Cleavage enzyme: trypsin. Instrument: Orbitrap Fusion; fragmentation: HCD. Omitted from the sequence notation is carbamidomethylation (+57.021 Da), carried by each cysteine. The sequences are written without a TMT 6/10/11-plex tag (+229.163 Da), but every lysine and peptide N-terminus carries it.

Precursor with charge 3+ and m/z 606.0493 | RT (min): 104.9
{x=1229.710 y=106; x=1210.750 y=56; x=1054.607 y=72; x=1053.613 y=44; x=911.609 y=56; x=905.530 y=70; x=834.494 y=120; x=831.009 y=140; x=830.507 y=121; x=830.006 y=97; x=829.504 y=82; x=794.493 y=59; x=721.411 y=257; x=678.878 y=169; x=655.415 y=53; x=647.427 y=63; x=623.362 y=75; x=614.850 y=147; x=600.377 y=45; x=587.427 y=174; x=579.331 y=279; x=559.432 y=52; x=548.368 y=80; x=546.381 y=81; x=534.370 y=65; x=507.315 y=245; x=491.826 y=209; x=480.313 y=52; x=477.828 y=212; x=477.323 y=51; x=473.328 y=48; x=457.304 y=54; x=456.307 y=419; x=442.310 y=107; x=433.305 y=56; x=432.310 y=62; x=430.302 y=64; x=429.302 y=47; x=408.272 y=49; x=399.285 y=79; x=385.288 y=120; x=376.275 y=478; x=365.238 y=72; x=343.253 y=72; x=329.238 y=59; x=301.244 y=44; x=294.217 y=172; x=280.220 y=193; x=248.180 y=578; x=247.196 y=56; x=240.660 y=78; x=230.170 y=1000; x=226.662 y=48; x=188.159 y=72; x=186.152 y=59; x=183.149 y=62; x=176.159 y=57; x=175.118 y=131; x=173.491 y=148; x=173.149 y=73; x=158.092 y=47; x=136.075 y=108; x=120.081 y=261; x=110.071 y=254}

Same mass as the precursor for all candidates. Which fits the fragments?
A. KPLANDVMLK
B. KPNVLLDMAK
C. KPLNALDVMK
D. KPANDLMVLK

KPLNALDVMK (C).

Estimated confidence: very high
Identified fragments: intact tag (230.170), b1++ (294.217), y1+ (376.275), b3++ (399.285), b4++ (456.307), b5++ (491.826), y2+ (507.315), b6++ (548.368), a1+ (559.432), b1+ (587.427), precursor-NH3+++ (600.377), b8++ (655.415), y4+ (721.411), y5+ (834.494), y6+ (905.530), b4+ (911.609), b7+ (1210.750), y9+ (1229.710)